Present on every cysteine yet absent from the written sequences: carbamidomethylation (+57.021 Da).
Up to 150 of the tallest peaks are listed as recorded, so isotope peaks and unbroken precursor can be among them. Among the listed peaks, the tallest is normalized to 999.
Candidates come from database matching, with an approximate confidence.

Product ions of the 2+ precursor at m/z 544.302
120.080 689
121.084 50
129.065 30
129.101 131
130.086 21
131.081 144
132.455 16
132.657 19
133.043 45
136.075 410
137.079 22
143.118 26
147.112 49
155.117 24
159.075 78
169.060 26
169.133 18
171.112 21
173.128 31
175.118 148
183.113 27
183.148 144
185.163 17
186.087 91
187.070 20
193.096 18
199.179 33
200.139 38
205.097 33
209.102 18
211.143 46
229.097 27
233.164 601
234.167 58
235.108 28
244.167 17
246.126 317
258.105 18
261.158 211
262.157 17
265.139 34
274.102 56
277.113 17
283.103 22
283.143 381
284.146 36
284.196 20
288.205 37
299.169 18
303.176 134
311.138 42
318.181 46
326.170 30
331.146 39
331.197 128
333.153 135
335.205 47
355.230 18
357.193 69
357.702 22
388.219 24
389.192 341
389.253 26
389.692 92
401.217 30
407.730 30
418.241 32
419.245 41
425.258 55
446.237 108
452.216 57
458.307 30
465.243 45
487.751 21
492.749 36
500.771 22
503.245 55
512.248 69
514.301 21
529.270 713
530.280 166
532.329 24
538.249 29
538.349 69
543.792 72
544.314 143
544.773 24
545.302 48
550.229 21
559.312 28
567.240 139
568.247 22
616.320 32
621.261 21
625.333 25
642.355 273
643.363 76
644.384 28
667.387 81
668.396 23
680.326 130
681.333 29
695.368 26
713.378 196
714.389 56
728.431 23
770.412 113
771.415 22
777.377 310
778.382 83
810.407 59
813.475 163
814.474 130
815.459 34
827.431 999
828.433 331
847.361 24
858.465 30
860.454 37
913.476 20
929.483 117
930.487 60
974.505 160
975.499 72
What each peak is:
- y1, 175.118
- y2, 303.176
- y4, 529.270
- y4^2, 265.139
- y5, 642.355
- y6, 770.412
- y7, 827.431
- y8, 974.505
- y8^2, 487.751
- b2, 261.158
- b3, 318.181
- b4, 446.237
- b8, 913.476
- y4-NH3, 512.248
- y7-NH3, 810.407
- a2, 233.164
- a4, 418.241
- int LP-CO, 183.148
- int GQ, 186.087
- int FG, 205.097
- int LP, 211.143
- int EQ, 258.105
- int GQL, 299.169
- int FGQ, 333.153
- F immonium, 120.080
- F immonium+i, 121.084
- a2+i, 234.167
- y5+i, 643.363
- y6+i, 771.415
- y7+i, 828.433
Peptide: LFGQLPEQR (good)
PTMs: none | Elemental formula: C49H78N14O14 | Calculated monoisotopic mass: 1086.5822 Da | Matched intensity: 47% | Bond coverage: 7 of 8 | Protein: CCR4-NOT transcription complex subunit 4 (ntl-4, W6RTE4) | Protein positions: 526-534 | Measured neutral mass: 1086.589 Da | Residues the ladder does not order: P6-E7

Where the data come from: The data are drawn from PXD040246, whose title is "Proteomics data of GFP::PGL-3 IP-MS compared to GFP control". Sample organism: Caenorhabditis elegans. Sample details: material: embryos; treatment: heat stress (26 °C); extract: GFP-Trap immunoprecipitation. The enzyme used for digestion was trypsin. Which instrument and fragmentation? Orbitrap Exploris 480 and HCD.